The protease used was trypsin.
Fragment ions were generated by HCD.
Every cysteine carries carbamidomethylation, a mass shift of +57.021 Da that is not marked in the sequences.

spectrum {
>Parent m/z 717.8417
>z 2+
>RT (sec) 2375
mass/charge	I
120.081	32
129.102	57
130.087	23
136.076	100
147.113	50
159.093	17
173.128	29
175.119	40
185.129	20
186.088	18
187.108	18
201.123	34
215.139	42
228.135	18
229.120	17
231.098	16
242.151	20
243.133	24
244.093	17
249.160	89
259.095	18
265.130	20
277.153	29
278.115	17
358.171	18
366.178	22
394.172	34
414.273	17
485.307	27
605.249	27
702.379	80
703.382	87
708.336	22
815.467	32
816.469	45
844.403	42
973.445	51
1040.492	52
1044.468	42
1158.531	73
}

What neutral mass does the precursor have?
Result 1433.669 Da; calc: (m/z − 1.00728) × 2.

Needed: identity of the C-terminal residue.
Lysine (K).

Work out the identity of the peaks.
y1 = 147.113 | y4 = 414.273 | y5 = 485.307 | y8 = 844.403 | y9 = 973.445 | y10 = 1044.468 | y11 = 1158.531 | b2 = 277.153 | y1-H2O = 129.102 | y1-NH3 = 130.087 | a2 = 249.160 | internal DAG = 244.093 | Imm-Y = 136.076

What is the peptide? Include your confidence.
LYNAEDEDAGPLK
Assignment confidence: 0.99

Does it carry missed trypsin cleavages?
The peptide contains none.

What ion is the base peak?
What appears at m/z 136.076 is Imm-Y, namely the immonium ion of tyrosine.

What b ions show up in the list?
b2.